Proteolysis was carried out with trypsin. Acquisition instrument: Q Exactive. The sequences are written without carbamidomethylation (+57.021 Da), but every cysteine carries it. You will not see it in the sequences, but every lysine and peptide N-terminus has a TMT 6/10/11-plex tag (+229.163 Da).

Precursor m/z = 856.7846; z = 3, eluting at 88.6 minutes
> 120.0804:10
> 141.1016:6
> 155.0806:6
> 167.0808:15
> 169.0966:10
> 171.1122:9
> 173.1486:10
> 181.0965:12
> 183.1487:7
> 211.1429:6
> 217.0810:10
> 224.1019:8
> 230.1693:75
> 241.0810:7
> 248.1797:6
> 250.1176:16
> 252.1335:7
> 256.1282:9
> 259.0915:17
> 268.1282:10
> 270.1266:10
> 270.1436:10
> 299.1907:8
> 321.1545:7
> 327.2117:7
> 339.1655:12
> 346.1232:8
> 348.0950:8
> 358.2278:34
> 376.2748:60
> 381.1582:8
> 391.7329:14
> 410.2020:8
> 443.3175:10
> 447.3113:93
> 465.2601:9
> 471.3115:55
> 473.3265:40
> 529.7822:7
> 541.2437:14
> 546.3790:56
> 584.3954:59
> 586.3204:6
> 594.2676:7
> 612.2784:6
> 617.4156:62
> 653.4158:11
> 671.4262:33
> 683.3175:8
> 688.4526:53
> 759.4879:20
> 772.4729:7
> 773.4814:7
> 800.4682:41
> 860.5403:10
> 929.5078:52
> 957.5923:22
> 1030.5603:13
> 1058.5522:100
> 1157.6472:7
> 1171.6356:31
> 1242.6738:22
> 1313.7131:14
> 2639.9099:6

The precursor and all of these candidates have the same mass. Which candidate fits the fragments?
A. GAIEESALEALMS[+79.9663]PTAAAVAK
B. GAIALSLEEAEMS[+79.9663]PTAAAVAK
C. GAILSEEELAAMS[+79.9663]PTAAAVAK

Answer: C
Matching b and y ions: 11 for A, 11 for B and 18 for C.

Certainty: confident, 99%
Peak annotations:
| m/z | ion |
|---|---|
| 376.2748 | y1 |
| 447.3113 | y2 |
| 546.3790 | y3 |
| 617.4156 | y4 |
| 688.4526 | y5 |
| 759.4879 | y6 |
| 860.5403 | y7 |
| 957.5923 | y8 |
| 358.2278 | b2 |
| 471.3115 | b3 |
| 584.3954 | b4 |
| 671.4262 | b5 |
| 800.4682 | b6 |
| 929.5078 | b7 |
| 1058.5522 | b8 |
| 1171.6356 | b9 |
| 1242.6738 | b10 |
| 1313.7131 | b11 |
| 1157.6472 | y10-H3PO4 |
| 653.4158 | b5-H2O |
| 443.3175 | a3 |
| 772.4729 | a6 |
| 1030.5603 | a8 |
| 171.1122 | int AV |
| 217.0810 | int SE |
| 241.0810 | int EE-H2O |
| 252.1335 | int PTA-H2O |
| 259.0915 | int EE |
| 270.1436 | int PTA |
| 346.1232 | int SEE |
| 230.1693 | cleaved tag |